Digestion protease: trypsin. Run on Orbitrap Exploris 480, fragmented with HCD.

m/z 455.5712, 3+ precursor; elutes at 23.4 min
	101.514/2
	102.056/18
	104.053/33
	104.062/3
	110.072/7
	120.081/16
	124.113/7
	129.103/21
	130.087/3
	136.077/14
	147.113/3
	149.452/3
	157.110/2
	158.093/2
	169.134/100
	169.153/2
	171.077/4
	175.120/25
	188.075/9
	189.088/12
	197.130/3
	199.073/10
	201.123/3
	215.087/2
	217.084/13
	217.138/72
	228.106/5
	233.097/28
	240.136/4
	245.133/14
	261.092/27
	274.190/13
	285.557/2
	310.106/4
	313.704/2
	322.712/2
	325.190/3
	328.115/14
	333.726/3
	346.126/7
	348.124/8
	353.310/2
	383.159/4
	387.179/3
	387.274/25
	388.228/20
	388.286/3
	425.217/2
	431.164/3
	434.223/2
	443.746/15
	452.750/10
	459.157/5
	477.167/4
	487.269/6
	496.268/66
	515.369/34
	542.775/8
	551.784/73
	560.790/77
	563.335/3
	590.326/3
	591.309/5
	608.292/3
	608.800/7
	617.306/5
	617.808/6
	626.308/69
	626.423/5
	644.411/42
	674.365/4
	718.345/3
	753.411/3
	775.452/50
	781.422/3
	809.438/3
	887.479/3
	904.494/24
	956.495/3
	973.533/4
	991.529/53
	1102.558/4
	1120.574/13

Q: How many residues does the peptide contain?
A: 11 residues.

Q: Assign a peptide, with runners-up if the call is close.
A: LMESEMEKLVR (99%)

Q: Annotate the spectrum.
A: y1 (175.120); y2 (274.190); y3 (387.274); y4 (515.369); y5 (644.411); y5²⁺ (322.712); y6 (775.452); y6²⁺ (388.228); y7 (904.494); y7²⁺ (452.750); y8 (991.529); y8²⁺ (496.268); y9 (1120.574); y9²⁺ (560.790); y10²⁺ (626.308); b2 (245.133); y1-H2O (157.110); y1-NH3 (158.093); y5-H2O²⁺ (313.704); y7-NH3 (887.479); y7-H2O²⁺ (443.746); y8-H2O²⁺ (487.269); y9-H2O (1102.558); y9-H2O²⁺ (551.784); y10-H2O²⁺ (617.306); a2 (217.138); int ES-CO (189.088); int ES-H2O (199.073); int ES (217.084); int ME-CO (233.097); int ME (261.092); int ESE-H2O (328.115); int ESE (346.126); int MES (348.124); int MESE (477.167); immonium E (102.056); immonium M (104.053); y10-H2O²⁺ M+1 (617.808)

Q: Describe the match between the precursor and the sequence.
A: The computed m/z is 455.5686; the error is therefore +5.7 ppm.

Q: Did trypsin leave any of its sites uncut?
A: It contains 1, located after K8.

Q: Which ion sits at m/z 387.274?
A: m/z 387.274 is due to y3, that is, the last 3 residues (LVR), charge 1+.